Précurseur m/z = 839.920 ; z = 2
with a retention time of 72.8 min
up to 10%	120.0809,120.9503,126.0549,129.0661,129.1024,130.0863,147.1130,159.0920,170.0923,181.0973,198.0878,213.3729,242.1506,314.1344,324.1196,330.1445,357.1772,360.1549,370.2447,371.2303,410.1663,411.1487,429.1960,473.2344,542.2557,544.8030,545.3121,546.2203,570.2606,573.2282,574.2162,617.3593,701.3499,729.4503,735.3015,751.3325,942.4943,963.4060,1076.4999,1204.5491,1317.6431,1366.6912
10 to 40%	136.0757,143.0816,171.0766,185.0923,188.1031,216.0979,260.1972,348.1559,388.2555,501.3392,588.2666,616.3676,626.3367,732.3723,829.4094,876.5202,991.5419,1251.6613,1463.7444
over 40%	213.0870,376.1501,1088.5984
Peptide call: NTPDYPDFLDIQIK (99%)
PTMs: none; Molecular formula: C77H115N17O25; Share of listed intensity explained: 81%; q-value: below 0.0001; Neutral mass: 1677.825 Da; Order taken from the database: N1-T2
Peak annotations: 1088.5984 is y9 | 213.0870 is int(PD) | 376.1501 is int(PDY) | 188.1031 is a2 | 501.3392 is y4 | 216.0979 is b2 | 1463.7444 is y12 | 1251.6613 is y10 | 136.0757 is immonium Y | 876.5202 is y7 | 732.3723 is y12 2+ | 185.0923 is int(PD-CO) | 588.2666 is int(PDFLD) | 991.5419 is y8 | 616.3676 is y5 | 388.2555 is y3 | 626.3367 is y10 2+ | 260.1972 is y2 | 147.1130 is y1 | 729.4503 is y6 | 1366.6912 is y11 | 544.8030 is y9 2+ | 129.1024 is y1-H2O | 370.2447 is y3-H2O | 130.0863 is y1-NH3 | 120.0809 is immonium F | 701.3499 is int(PDFLDI) | 371.2303 is y3-NH3 | 360.1549 is int(PDF) | 573.2282 is b5-H2O | 242.1506 is int(IQ) | 574.2162 is b5-NH3 | 357.1772 is int(DIQ) | 410.1663 is b4-H2O | 198.0878 is b2-H2O | 735.3015 is int(PDYPDF) | 314.1344 is int(TPD) | 411.1487 is b4-NH3

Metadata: Organism(s): Maribacter sp. MAR_2009_72. Conditions of this sample: strain: MAR_2009_72 (DSM 29384); material: cells; medium: HaHa_100V with 0.3 g/L casamino acids; treatment: galactose; dose: 2 g/L; time: harvest at OD600 0.25. Digestion enzyme: trypsin. Recorded with HCD fragmentation (instrument: Q Exactive HF).